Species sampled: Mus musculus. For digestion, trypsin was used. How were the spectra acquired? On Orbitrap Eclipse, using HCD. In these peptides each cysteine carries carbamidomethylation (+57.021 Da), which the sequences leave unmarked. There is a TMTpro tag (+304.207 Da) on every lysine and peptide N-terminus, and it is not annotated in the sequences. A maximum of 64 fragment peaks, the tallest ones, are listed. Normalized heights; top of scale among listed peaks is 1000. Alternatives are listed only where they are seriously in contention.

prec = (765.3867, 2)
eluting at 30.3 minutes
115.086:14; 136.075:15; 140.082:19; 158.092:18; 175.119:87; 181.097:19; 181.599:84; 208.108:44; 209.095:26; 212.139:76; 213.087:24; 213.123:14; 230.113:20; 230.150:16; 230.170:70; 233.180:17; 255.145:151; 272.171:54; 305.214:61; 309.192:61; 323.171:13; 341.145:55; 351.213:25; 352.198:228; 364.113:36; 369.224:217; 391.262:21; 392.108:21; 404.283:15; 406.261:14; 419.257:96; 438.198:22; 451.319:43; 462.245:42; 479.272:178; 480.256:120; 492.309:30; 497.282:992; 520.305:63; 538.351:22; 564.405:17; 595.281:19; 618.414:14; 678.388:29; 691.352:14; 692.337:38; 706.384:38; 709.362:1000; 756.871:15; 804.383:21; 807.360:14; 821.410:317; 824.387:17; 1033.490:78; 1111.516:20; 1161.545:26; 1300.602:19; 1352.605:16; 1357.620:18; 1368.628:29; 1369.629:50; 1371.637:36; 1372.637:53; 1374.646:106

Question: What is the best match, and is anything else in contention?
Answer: NTWDPDQPPR 99%

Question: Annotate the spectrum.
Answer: 175.119 -> y1; 272.171 -> y2; 369.224 -> y3; 497.282 -> y4; 709.362 -> y6; 824.387 -> y7; 1111.516 -> y9; 419.257 -> b1; 520.305 -> b2; 706.384 -> b3; 821.410 -> b4; 1033.490 -> b6; 1161.545 -> b7; 158.092 -> y1-NH3; 255.145 -> y2-NH3; 351.213 -> y3-H2O; 352.198 -> y3-NH3; 479.272 -> y4-H2O; 480.256 -> y4-NH3; 595.281 -> y5-NH3; 691.352 -> y6-H2O; 692.337 -> y6-NH3; 807.360 -> y7-NH3; 804.383 -> b4-NH3; 391.262 -> a1; 492.309 -> a2; 678.388 -> a3; 756.871 -> precursor-NH3^2; 213.087 -> int(DP); 323.171 -> int(QPP); 341.145 -> int(PDQ); 438.198 -> int(PDQP); 305.214 -> tag ion

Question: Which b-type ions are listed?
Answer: b1, b2, b3, b4, b6 and b7.

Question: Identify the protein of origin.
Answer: Cytochrome P450 2D10 (Cyp2d10, P24456), residues 263 to 272.